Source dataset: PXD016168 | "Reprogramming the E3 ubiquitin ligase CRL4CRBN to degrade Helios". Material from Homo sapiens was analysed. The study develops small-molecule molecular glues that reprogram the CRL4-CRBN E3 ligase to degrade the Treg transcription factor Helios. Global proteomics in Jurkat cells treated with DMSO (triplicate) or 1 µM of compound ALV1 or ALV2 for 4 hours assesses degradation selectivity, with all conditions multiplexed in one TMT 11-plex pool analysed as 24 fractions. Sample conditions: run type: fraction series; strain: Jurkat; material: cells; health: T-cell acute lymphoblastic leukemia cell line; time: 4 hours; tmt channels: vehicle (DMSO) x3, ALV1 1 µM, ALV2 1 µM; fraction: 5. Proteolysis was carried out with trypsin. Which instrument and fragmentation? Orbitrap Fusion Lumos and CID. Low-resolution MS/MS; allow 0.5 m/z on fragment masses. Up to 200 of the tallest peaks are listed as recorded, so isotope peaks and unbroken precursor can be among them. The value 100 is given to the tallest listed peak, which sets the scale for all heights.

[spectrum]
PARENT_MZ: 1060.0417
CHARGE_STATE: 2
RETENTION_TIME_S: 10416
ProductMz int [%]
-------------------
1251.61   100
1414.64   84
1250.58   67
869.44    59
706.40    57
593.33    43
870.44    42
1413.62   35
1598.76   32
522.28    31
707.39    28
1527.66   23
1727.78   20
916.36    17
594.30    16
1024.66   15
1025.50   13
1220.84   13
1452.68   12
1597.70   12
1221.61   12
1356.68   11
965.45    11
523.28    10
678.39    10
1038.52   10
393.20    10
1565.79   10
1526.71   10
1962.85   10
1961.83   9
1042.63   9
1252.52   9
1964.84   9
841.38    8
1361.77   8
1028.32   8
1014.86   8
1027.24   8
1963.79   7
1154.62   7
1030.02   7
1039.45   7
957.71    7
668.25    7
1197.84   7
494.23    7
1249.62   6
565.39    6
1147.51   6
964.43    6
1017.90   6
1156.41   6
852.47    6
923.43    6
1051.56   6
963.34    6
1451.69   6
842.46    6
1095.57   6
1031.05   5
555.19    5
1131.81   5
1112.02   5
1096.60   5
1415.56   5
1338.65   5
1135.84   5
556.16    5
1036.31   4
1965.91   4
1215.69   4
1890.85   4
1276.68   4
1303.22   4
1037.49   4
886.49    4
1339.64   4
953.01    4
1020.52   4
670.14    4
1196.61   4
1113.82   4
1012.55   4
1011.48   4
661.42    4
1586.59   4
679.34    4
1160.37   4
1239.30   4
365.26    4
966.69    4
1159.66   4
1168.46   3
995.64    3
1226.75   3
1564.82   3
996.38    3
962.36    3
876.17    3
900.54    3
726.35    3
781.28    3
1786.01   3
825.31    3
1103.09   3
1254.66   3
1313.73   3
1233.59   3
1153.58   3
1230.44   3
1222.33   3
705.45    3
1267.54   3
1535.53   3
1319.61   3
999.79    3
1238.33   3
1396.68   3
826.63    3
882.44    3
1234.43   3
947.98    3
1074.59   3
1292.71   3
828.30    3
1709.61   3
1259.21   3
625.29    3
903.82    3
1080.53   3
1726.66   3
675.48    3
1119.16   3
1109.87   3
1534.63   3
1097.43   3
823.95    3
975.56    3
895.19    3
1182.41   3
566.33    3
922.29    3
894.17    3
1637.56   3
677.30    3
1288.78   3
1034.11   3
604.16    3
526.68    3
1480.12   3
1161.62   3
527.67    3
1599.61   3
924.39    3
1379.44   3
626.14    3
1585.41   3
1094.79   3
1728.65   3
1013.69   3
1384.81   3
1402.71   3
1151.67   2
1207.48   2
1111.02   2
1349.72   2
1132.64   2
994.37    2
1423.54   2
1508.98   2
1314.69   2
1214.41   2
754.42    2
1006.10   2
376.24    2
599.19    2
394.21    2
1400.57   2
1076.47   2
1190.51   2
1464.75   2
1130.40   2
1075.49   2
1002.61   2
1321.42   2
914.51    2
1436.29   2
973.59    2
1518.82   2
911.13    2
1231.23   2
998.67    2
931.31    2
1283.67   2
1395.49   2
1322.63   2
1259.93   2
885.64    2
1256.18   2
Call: (+229.16)-YEAIYPETAAILGYC(+57.02)R, firm
Molecular formula: C94[13C]4H148N21[15N]O28S
Calculated mass: 2118.0659 Da
Precursor mass error: +1.4 ppm
Intensity explained: 38%
Bonds covered: 12 of 15
Ions assigned: a(1) = 365.26; b(1) = 393.20; b(1) M+1 = 394.21; a(2) = 494.23; b(2) = 522.28; b(2) M+1 = 523.28; y(4) = 555.19; a(3) = 565.39; b(3) = 593.33; b(3) M+1 = 594.30; y(5) = 668.25; a(4) = 678.39; b(4) = 706.40; b(4) M+1 = 707.39; a(5) = 841.38; y(7) = 852.47; b(5) = 869.44; b(5) M+1 = 870.44; y(8) = 923.43; y(8) M+1 = 924.39; y(9) = 1024.66; b(7) = 1095.57; b(7) M+1 = 1096.60; y(10) = 1153.58; b(8) = 1196.61; y(11)-NH3 = 1233.59; y(11)-NH3 M+1 = 1234.43; b(9)-H2O = 1249.62; y(11) = 1250.58; b(9) = 1267.54; b(10) = 1338.65; b(10) M+1 = 1339.64; y(12)-NH3 = 1396.68; y(12) = 1413.62; b(11) = 1451.69; y(13) = 1526.71; b(12) = 1564.82; y(14) = 1597.70